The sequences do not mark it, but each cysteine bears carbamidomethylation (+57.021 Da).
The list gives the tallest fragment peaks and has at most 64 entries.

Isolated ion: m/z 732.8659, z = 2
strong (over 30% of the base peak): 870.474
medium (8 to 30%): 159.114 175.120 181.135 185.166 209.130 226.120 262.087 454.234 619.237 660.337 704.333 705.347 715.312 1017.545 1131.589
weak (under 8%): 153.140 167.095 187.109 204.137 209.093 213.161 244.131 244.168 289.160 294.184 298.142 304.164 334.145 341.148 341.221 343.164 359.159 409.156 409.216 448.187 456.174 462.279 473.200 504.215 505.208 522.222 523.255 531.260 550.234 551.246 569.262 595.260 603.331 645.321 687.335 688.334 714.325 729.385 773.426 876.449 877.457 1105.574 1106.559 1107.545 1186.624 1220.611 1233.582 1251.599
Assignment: SVM(ox)NFPIGGIEER (very strong)
Formula: C63H101N17O21S
Theoretical neutral mass: 1463.7079 Da
Explained intensity: 43%
Bond coverage: 8 of 12
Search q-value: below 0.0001
Order not fixed by the main ion series: S1-V2, G8-E11
Fragment matches: y8+ at 870.474, y6+ at 660.337, y10+ at 1131.589, y1+ at 175.120, y9+ at 1017.545, a2+ at 159.114, int(M(ox)NF) at 409.156, b2+ at 187.109, b3+ at 334.145, b5+ at 595.260, y2+ at 304.164, y7+ at 773.426, b4+ at 448.187, b5-CH4SO+ at 531.260, int(IGGI) at 341.221

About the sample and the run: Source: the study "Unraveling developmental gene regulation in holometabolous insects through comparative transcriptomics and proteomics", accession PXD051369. Species: Bombyx mori. Experimental condition: material: whole animal; time: egg, freshly laid (white); stage: egg. Proteins were cut into peptides with trypsin. Spectra were acquired by HCD fragmentation; the instrument was Orbitrap Exploris 480.